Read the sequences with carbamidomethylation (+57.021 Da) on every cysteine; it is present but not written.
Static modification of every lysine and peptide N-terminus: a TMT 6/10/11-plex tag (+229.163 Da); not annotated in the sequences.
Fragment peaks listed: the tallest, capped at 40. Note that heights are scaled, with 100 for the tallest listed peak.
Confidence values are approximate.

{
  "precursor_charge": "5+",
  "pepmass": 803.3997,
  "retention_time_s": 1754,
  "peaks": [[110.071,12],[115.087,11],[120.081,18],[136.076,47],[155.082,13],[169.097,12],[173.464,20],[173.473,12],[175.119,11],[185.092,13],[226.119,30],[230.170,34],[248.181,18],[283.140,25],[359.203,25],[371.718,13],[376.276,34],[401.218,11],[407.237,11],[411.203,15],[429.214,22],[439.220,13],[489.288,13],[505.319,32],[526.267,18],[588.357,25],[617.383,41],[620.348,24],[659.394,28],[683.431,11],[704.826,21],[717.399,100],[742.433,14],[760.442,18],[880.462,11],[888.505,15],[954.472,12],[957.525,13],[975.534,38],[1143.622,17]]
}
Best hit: TASVATAGSPAPQPPFSPPPAYPGQPN[Deamidated]DNSYPDEK at M+1 - 75%
Matched peaks: 120.081 -> F immonium; 136.076 -> Y immonium; 155.082 -> int(PG); 169.097 -> int(PA); 185.092 -> int(SP); 226.119 -> int(PQ); 230.170 -> whole tag; 283.140 -> int(PGQ); 359.203 -> y_4^2; 376.276 -> y_1; 429.214 -> int(PPFS); 489.288 -> b_3; 505.319 -> y_2; 526.267 -> int(PPFSP); 588.357 -> b_4; 620.348 -> y_3; 659.394 -> b_5; 704.826 -> y_10^2; 717.399 -> y_4; 742.433 -> b_6-H2O; 760.442 -> b_6; 880.462 -> y_5; 888.505 -> b_8; 957.525 -> b_9-H2O; 975.534 -> b_9; 1143.622 -> b_11

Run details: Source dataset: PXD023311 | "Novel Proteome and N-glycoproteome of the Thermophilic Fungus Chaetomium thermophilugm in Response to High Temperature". Source species: Thermochaetoides thermophila. Sample details: strain: CGMCC 3.17990; material: mycelium; medium: CCM medium; time: 3 days growth; temperature: 30, 50 and 55 °C mixed in one TMT set; fraction: 4. Digest: trypsin. Acquisition: HCD on Q Exactive Plus.